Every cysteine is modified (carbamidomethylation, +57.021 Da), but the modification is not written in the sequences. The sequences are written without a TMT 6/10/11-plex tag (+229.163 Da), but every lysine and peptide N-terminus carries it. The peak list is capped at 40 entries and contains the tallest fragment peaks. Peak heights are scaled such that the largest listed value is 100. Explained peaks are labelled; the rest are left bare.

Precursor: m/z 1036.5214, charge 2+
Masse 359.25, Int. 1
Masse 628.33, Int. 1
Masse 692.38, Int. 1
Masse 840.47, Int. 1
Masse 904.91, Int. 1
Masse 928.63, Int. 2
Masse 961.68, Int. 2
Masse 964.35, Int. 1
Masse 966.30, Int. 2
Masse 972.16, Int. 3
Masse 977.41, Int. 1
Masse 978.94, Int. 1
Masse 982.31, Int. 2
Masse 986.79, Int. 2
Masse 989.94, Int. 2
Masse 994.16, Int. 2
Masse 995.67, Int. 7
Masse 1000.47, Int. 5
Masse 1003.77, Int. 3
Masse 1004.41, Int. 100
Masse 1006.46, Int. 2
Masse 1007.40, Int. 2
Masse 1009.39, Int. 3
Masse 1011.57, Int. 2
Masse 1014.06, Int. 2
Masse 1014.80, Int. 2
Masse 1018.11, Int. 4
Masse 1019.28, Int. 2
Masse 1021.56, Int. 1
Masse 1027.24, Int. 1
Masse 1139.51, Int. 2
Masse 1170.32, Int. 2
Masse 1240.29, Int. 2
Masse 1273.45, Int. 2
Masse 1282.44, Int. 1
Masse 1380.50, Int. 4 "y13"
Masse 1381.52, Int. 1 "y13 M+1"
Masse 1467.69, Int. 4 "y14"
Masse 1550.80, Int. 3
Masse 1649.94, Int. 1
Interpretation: EVM[Oxidation]SPLQAMSSYTVAGR
Posterior probability: 90%
Other contenders: none found
Formula: C85[13C]4H147N22[15N]O29S2
Monoisotopic mass: 2071.0281 Da
Precursor error: +0.1 ppm
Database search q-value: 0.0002
Species: Homo sapiens
Stretches of unproven order: E1-M3, P5-R17

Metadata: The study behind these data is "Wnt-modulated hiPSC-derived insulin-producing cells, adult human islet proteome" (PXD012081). The specimen is from Homo sapiens. Sample details: run type: fraction series; material: hiPSC-derived pancreatic endocrine cells and adult pancreatic islets (mixed in TMT pool); extract: basic pH reversed-phase peptide fraction. Proteins were digested with trypsin. Instrument: Orbitrap Fusion; fragmentation: CID. MS2 resolution: low (0.5 m/z tolerance).